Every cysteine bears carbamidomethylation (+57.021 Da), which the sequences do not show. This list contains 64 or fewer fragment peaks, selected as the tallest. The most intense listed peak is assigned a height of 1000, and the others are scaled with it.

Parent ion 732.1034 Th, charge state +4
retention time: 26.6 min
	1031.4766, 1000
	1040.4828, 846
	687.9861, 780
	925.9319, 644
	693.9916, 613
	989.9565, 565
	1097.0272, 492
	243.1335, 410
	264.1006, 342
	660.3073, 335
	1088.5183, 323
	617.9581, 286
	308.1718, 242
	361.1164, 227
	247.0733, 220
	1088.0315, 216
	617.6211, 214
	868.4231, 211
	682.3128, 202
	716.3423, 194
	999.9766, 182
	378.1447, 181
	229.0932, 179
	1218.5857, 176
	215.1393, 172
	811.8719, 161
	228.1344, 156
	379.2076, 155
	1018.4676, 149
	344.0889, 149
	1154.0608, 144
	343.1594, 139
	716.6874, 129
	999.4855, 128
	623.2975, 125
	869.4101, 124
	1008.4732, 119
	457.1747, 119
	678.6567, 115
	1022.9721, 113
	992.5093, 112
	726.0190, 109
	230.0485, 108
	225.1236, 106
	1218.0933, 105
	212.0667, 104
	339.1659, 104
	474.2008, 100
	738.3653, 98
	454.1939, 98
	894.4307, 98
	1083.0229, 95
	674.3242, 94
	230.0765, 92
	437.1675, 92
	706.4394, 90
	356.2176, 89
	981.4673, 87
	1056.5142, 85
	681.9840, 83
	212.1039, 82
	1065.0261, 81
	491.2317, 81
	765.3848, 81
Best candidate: VAHAKEENLSMHQM(+15.99)LDQTLLELNNM - likely / VAHAKEENLSM(+15.99)HQMLDQTLLELNNM - long shot
The site of the modification is ambiguous.
Neutral mass: 2924.384 Da
Labelled peaks for the first candidate:
215.1393 internal TL
225.1236 internal LE-H2O
228.1344 internal NL
229.0932 internal NN
243.1335 internal LE
247.0733 y2-NH3
264.1006 y2
308.1718 b3
356.2176 internal LLE
361.1164 y3-NH3
378.1447 y3
379.2076 b4
474.2008 y4-NH3
491.2317 y4
617.6211 b16^3+
617.9581 b16^3+ isotope
660.3073 b17^3+
674.3242 b12^2+
693.9916 b18^3+
738.3653 b13^2+
765.3848 b7
811.8719 b14^2+
868.4231 b15^2+
925.9319 b16^2+
989.9565 b17^2+
992.5093 b9
1031.4766 b18-H2O^2+
1040.4828 b18^2+
1088.0315 b19-H2O^2+
1088.5183 b19-NH3^2+
1097.0272 b19^2+
1218.0933 b21^2+
1218.5857 b21^2+ isotope

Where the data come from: The sample is from Homo sapiens. Proteins were digested with trypsin. Which instrument and fragmentation? Q Exactive HF and HCD.